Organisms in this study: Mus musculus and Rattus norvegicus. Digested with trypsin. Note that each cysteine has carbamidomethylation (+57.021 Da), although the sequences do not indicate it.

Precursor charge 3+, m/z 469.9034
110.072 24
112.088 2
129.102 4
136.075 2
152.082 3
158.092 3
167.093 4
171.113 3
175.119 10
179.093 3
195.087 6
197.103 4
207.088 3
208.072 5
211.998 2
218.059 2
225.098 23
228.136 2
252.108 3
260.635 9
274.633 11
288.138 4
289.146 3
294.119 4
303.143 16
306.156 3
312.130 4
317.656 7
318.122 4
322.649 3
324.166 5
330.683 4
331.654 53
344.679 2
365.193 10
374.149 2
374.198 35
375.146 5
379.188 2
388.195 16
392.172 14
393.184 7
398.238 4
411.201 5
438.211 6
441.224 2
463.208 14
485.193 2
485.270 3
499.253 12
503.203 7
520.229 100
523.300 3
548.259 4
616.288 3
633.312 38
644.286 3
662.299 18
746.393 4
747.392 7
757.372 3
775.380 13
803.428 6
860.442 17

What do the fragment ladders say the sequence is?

Precursor at m/z 469.9034 and 3+, hence neutral mass 1406.688 Da.

For the y series, read from the C-terminus and start from water plus a proton (19.018):
y1 175.119: +156.101 = R
y3 392.172: +217.053 = possibly C(+57.02) + G
y4 463.208: +71.036 = A
y5 520.229: +57.021 = G
y6 633.312: +113.083 = L/I
y7 746.393: +113.081 = L/I
y? 860.442: +114.049 = a mass that would fit N, or G + G
From the final y ion to the full peptide (MH+): 547.25 = a gap, not read here

Reading the b ions from the N-terminus, with a proton (1.007) as the start:
b2 225.098: +224.091 = possibly H + S
b3 312.130: +87.032 = S
b4 411.201: +99.071 = V
b5 548.259: +137.058 = H
b? 662.299: +114.040 = a mass that would fit N, or G + G
b? 775.380: +113.081 = L/I

Result: (224.091 Da)SVH(114.040 Da)LLGA(217.053 Da)R, incomplete where a mass is shown. L = Leu or Ile.

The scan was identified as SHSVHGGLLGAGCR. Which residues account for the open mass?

SH accounts for the 224.091 gap (calc. 224.091).
GG accounts for the 114.040 gap (calc. 114.043).
GC(cam) accounts for the 217.053 gap (calc. 217.052).
Its calculated mass is 1406.684 Da, and the precursor gives 1406.688.

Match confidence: 99%
Peak assignments: y1 +R = 175.119, y3 +GC = 392.172, y4 +A = 463.208, y5 +G = 520.229, y6 +L = 633.312, y7 +L = 746.393, y9 +GG = 860.442, y10++ +H = 499.253, b2 +SH = 225.098, b3 +S = 312.130, b4 +V = 411.201, b5 +H = 548.259, b5++ = 274.633, b6++ +G = 303.143, b7 +G = 662.299, b7++ = 331.654, b8 +L = 775.380, b8++ = 388.195, y1-NH3 = 158.092, y2-NH3 = 318.122, y3-NH3 = 375.146, y5-NH3 = 503.203, y5-NH3++ = 252.108, y6-NH3 = 616.288, y7-NH3++ = 365.193, b2-H2O = 207.088, b3-H2O = 294.119, b4-H2O = 393.184, b7-H2O = 644.286, b7-H2O++ = 322.649, b8-H2O = 757.372, b8-H2O++ = 379.188, a2 = 197.103, a8 = 747.392, int HG-CO = 167.093, int GL = 171.113, int HG = 195.087, int GC = 218.059, int GGL = 228.136, int HSV-H2O = 306.156, int HSV = 324.166, immonium H = 110.072, immonium R-NH3 = 112.088